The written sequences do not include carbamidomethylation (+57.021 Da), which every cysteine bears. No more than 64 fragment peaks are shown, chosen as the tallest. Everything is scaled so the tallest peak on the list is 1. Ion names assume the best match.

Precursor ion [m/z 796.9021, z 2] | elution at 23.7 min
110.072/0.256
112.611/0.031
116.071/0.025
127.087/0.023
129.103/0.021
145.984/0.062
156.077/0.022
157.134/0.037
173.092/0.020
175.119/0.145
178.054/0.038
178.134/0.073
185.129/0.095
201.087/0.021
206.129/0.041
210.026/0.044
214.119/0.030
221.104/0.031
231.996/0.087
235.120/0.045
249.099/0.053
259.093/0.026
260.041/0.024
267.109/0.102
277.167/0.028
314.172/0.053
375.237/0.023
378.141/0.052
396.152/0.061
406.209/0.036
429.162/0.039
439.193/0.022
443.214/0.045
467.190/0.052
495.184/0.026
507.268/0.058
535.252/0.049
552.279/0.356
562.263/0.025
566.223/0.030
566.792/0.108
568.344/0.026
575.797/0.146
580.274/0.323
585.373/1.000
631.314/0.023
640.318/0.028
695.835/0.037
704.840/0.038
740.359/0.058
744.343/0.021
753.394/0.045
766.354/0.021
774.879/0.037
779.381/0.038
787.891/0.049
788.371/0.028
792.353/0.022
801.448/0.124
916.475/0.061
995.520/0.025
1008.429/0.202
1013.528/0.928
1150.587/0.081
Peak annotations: 175.119 -> y1 +R; 375.237 -> y3 +TV; 585.373 -> y5 +PL; 801.448 -> y7 +TD; 916.475 -> y8 +D; 1013.528 -> y9 +P; 507.268 -> y9^2; 1150.587 -> y10 +H; 575.797 -> y10^2; 640.318 -> y11^2 +E; 704.840 -> y12^2 +E; 740.359 -> y13^2 +A; 185.129 -> b2 +LA; 314.172 -> b3 +E; 443.214 -> b4 +E; 580.274 -> b5 +H; 792.353 -> b7 +PD; 1008.429 -> b9 +TD; 568.344 -> y5-17; 995.520 -> y9-18; 566.792 -> y10-18^2; 631.314 -> y11-18^2; 695.835 -> y12-18^2; 562.263 -> b5-18; 157.134 -> a2; 552.279 -> a5; 787.891 -> p-18^2; 173.092 -> internal AE-28; 201.087 -> internal AE; 235.120 -> internal HP; 249.099 -> internal EH-18; 259.093 -> internal EE; 267.109 -> internal EH; 378.141 -> internal EEH-18; 396.152 -> internal EEH; 429.162 -> internal PDTD; 467.190 -> internal AEEH; 110.072 -> imm H
Peptide call: LAEEHPDTDPLTVR 99%
PTMs: none
Precursor mass error: +3.4 ppm
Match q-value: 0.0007
Protein: Fe-S assembly protein IscX (yfhJ, A0A0S4KM43)
Protein positions: 15-28
Measured neutral mass: 1591.790 Da

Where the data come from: The sample was taken from Candidatus Nitrospira inopinata. The digest was prepared with trypsin. These are HCD spectra acquired on Q Exactive HF.